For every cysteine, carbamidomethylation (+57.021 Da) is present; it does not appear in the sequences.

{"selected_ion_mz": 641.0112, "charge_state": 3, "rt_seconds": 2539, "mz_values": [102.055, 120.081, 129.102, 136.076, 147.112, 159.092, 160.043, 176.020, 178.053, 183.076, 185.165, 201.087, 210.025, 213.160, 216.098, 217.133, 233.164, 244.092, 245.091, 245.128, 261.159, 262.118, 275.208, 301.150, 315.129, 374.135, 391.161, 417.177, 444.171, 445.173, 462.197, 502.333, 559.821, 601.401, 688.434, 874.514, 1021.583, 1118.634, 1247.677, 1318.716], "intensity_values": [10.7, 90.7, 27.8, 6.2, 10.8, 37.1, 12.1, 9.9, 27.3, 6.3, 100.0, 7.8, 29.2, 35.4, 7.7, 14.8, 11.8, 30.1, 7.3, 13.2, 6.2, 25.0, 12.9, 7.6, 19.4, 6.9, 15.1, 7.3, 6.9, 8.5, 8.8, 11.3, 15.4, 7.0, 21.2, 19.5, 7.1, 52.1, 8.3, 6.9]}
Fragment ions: 102.055 is imm(E), 120.081 is imm(F), 129.102 is y1-H2O, 147.112 is y1, 159.092 is imm(W), 183.076 is internal-EA-H2O, 185.165 is a2, 201.087 is internal-EA, 213.160 is b2, 216.098 is internal-NE-CO, 217.133 is internal-PF-CO, 233.164 is internal-LF-CO, 244.092 is internal-NE, 245.128 is internal-PF, 261.159 is internal-LF, 262.118 is internal-FN, 275.208 is y2, 301.150 is internal-SVN, 315.129 is internal-NEA, 391.161 is internal-FNE, 444.171 is internal-NEAE, 462.197 is internal-FNEA, 502.333 is y4, 559.821 is y9++, 601.401 is y5, 688.434 is y6, 874.514 is y7, 1021.583 is y8, 1118.634 is y9, 1247.677 is y10, 1318.716 is y11
Match: VLFNEAEPFWSVNIKK [0.99]
Mods: none; Theoretical neutral mass: 1920.0145 Da; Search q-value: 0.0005; Observed mass: 1920.012 Da

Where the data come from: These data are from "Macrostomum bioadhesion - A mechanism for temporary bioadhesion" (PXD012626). Sample: Macrostomum lignano. Conditions of this sample: strain: DV1; material: adhesive footprints. The protein sample was treated with trypsin for digestion. Mass spectrometer Q Exactive, fragmentation HCD.